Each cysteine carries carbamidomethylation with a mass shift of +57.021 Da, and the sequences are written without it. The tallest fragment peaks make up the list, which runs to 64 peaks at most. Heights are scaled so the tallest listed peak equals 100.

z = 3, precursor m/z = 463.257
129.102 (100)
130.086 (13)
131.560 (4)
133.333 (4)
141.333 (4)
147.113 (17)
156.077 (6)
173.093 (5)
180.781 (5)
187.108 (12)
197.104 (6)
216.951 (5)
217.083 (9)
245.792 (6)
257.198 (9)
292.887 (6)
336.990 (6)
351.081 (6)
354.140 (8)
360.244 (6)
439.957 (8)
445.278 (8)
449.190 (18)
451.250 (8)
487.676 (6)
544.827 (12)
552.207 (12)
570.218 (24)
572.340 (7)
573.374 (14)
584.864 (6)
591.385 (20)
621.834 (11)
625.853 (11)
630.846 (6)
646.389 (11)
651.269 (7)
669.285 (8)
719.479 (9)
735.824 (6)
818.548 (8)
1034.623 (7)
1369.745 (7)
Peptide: HSESEVKKTSKK
Assignment confidence: 99%
Share of listed intensity explained: 61% | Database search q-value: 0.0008 | From protein: Small ribosomal subunit protein eS6 (rps-6, Q9NEN6) | Residues: 235-246 | Neutral mass: 1386.749 Da | Peptide ends: one end was not made by the enzyme | Order not fixed by the main ion series: S2-E3, S4-E5, K8-K11
Labelled peaks:
147.11 y1
591.39 y5
719.48 y6
360.24 y6++
818.55 y7
1034.62 y9
625.85 y11++
354.14 b3
570.22 b5
669.29 b6
129.10 y1-H2O
130.09 y1-NH3
257.20 y2-H2O
445.28 y4-H2O
573.37 y5-H2O
552.21 b5-H2O
651.27 b6-H2O
197.10 a2

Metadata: This sample is of Caenorhabditis elegans origin. Sample conditions: strain: syp-4::ha(ie29); gfp::cosa-1(meIs8); genotype: HA-tagged SYP-4, GFP-tagged COSA-1; material: meiotic nuclei from germline; time: young adult (48 hours after L1); medium: peptone-enriched nematode growth medium with E. coli OP50; treatment: bait: anti-HA antibody (SYP-4::HA); extract: anti-HA immunoprecipitation, in-gel digestion. Digestion: chymotrypsin.